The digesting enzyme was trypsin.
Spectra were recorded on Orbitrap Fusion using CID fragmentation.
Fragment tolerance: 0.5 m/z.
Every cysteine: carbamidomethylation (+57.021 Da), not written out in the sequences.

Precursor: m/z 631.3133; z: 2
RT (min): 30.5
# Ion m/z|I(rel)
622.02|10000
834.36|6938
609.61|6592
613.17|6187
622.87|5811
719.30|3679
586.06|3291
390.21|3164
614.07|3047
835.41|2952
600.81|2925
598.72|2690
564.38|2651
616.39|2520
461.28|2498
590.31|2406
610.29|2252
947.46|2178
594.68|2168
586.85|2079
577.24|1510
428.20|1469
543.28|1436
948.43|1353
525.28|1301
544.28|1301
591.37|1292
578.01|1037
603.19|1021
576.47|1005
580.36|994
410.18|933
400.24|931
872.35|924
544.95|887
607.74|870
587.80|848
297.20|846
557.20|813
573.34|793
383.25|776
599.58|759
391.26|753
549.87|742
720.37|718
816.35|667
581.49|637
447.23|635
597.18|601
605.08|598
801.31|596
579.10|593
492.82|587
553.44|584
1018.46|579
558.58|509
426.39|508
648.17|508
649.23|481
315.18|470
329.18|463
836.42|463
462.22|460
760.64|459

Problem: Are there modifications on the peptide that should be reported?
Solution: No, there is none to report.

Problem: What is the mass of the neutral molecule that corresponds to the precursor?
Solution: In daltons, 1260.612, from (m/z − 1.00728) × 2.

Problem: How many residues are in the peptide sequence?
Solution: Peptide length = 12 residues.

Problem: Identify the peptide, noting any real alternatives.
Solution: VGSALDEEASQR
How sure: 99%
Competing matches: none

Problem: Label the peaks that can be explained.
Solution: 297.20 is b4-H2O, 315.18 is b4, 390.21 is y3, 391.26 is y3 13C, 400.24 is a5, 410.18 is b5-H2O, 428.20 is b5, 461.28 is y4, 462.22 is y4 13C, 525.28 is b6-H2O, 543.28 is b6, 553.44 is y10(2+), 590.31 is y5, 622.02 is parent-H2O(2+), 719.30 is y6, 720.37 is y6 13C, 801.31 is b8, 816.35 is y7-H2O, 834.36 is y7, 835.41 is y7 13C, 872.35 is b9, 947.46 is y8, 948.43 is y8 13C, 1018.46 is y9

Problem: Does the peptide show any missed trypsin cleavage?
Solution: There are none.

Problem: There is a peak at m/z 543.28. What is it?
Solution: That peak, m/z 543.28, is b6: the first 6 residues (VGSALD), charge 1+.

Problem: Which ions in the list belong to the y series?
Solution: y3, y4, y5, y6, y7, y8, y9 and y10.

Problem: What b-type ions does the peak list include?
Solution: b4, b5, b6, b8 and b9.